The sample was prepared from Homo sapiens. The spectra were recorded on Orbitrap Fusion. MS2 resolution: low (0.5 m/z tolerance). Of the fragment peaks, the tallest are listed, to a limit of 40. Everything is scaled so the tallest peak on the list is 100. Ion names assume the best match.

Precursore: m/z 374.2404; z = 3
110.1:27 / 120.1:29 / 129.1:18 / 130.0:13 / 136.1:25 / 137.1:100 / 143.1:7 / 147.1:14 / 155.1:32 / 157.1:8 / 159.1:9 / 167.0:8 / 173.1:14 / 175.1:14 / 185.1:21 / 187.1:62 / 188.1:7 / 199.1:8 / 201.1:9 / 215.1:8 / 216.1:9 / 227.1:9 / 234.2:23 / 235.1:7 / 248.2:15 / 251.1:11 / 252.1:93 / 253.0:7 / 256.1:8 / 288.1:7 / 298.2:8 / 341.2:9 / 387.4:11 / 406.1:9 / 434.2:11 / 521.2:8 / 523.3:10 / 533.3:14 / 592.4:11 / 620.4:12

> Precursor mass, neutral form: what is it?
1119.699 Da, where the mass equals 3 times (m/z − 1.00728).

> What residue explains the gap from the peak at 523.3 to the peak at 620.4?
The gap equals 97.1 and corresponds to proline (P), which has a residue mass of 97.1.

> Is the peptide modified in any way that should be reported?
Yes. To report: a heavy SILAC label on K2 and a heavy SILAC label on K11.

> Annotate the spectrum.
155.1	y1
252.1	y2
523.3	y5
620.4	y6
251.1	b5²⁺
137.1	y1-H2O
234.2	y2-H2O

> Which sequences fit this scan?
{"IK(+8.01)PPGPTAVPK(+8.01)": "99%"}

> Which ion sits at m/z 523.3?
m/z 523.3 is y5: the last 5 residues (TAVPK), charge 1+.

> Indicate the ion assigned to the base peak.
The peak at m/z 137.1 is y1-H2O: the last residue (K), charge 1+ after loss of water.

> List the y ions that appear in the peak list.
y1, y2, y5 and y6.